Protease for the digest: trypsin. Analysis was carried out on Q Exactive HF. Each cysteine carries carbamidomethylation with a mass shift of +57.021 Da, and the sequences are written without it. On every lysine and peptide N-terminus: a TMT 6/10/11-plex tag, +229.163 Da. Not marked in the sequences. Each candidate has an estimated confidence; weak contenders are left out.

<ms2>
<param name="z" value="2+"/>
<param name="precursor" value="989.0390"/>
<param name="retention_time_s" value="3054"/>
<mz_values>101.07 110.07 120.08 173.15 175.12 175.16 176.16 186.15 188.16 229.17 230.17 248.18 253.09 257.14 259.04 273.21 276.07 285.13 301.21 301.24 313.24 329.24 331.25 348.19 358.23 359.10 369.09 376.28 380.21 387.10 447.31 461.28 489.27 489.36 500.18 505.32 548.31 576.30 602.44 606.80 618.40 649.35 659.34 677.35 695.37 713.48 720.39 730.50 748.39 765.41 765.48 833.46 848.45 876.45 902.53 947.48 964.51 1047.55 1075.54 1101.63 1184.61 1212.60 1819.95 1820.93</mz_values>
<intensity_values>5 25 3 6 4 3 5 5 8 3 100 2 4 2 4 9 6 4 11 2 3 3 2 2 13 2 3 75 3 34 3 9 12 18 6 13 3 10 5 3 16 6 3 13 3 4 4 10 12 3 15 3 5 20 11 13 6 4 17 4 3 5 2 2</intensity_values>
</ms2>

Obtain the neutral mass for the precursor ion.
Using (m/z − 1.00728) × 2, the mass is 1976.063 Da.

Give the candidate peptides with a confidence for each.
AGMSTAQAQHFLEK
Certainty: 0.99

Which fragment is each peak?
376.28  y1
505.32  y2
618.40  y3
765.48  y4
902.53  y5
1101.63  y7
301.21  b1
358.23  b2
489.27  b3
576.30  b4
677.35  b5
748.39  b6
876.45  b7
947.48  b8
1075.54  b9
1212.60  b10
606.80  b10++
659.34  b5-H2O
273.21  a1
461.28  a3
548.31  a4
649.35  a5
720.39  a6
848.45  a7
1047.55  a9
1184.61  a10
257.14  int(HF-CO)
285.13  int(HF)
101.07  immonium Q
110.07  immonium H
120.08  immonium F
230.17  whole tag

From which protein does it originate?
Glutathione S-transferase kappa 1 (Gstk1, Q9DCM2), residues 145 to 158.

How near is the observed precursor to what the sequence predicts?
Calculated m/z: 989.0350; error: +4.0 ppm.

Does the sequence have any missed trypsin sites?
Zero.

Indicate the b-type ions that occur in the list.
b1, b2, b3, b4, b5, b6, b7, b8, b9 and b10.